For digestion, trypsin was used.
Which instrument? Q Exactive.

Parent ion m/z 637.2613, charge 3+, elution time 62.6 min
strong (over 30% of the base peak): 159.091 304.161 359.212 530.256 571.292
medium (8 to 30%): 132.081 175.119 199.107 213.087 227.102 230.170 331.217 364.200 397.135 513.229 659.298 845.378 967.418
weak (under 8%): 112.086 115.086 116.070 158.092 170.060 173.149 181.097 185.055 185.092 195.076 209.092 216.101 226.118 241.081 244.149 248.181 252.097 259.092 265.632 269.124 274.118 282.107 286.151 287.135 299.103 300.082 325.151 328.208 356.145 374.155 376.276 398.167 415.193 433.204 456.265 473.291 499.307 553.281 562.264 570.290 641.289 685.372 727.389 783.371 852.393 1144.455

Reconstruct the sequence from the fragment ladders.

The precursor, m/z 637.2613 with charge state 3+, has neutral mass 1908.762 Da.

y fragments, read from the C-terminus, starting with one water and one proton (19.018):
y1 175.119: +156.101 = R
y2 304.161: +129.042 = E
y3 433.204: +129.043 = E
y4 530.256: +97.052 = P
y5 659.298: +129.042 = E
y6 845.378: +186.080 = W
Final y -> MH+: 1064.39 = a gap, not read here

b ladder (N-terminus first), start = proton (1.007):
b1 359.212: +358.205 = E with the terminal +229.16
b2 456.265: +97.053 = P
b3 571.292: +115.027 = D
b5 783.371: +212.079 = a gap, perhaps D + P

b 783.371 plus y 845.378 differs from the neutral mass plus two protons by 282.03 = a gap, not read here

Putting the steps together: (+229.16)-EPD(212.079 Da)(282.03 Da)WEPEER. This is not a full sequence.

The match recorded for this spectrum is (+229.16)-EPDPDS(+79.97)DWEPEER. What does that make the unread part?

212.079 Da is PD, whose residues add up to 212.080.
282.03 Da is S(+79.97)D, whose residues add up to 282.025.
Whole peptide: calculated 1908.762 Da, measured 1908.762.

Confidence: 99%
Peak identities:
175.119	y1
304.161	y2
433.204	y3
530.256	y4
265.632	y4++
659.298	y5
845.378	y6
359.212	b1
456.265	b2
571.292	b3
783.371	b5
158.092	y1-NH3
286.151	y2-H2O
287.135	y2-NH3
415.193	y3-H2O
513.229	y4-NH3
641.289	y5-H2O
1144.455	y9-H3PO4
553.281	b3-H2O
852.393	b6-H3PO4
967.418	b7-H3PO4
331.217	a1
185.092	int(PD-CO)
199.107	int(EP-CO)
209.092	int(EP-H2O)
213.087	int(PD)
227.102	int(EP)
241.081	int(EE-H2O)
259.092	int(EE)
356.145	int(EPE)
112.086	immonium R-NH3
159.091	immonium W
230.170	tag ion